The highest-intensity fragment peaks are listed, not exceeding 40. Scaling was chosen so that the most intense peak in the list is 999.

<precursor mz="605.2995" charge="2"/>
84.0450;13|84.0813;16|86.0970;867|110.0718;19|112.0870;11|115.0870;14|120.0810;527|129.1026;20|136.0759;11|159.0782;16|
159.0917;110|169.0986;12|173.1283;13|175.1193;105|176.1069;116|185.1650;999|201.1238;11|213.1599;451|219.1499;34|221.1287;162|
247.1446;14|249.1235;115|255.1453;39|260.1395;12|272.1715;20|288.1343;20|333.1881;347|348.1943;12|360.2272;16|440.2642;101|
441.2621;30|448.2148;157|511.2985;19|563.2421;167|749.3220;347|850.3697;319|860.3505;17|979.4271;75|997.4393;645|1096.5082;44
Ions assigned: 175.1193 is y1 +R; 333.1881 is y3 +GT; 448.2148 is y4 +D; 563.2421 is y5 +D; 749.3220 is y6 +W; 850.3697 is y7 +T; 997.4393 is y8 +F; 1096.5082 is y9 +V; 213.1599 is b2 +LV; 360.2272 is b3 +F; 979.4271 is y8-18; 185.1650 is a2; 159.0782 is internal GT; 219.1499 is internal VF-28; 221.1287 is internal FT-28; 247.1446 is internal VF; 249.1235 is internal FT; 260.1395 is internal TW-28; 288.1343 is internal TW; 348.1943 is internal VFT; 86.0970 is imm. L/I; 112.0870 is imm. R-17; 120.0810 is imm. F; 159.0917 is imm. W
Likeliest peptide: LVFTWDDGTR
Confidence: near certain
Calculated monoisotopic mass: 1208.5826 Da
Error: +1.5 ppm
Bond coverage: 8 of 9
Precursor neutral mass: 1208.584 Da
Stretches of unproven order: G8-T9

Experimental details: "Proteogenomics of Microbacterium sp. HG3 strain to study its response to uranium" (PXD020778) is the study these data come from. Organism(s): Microbacterium sp. Digest: trypsin. Instrument of acquisition: Q Exactive HF.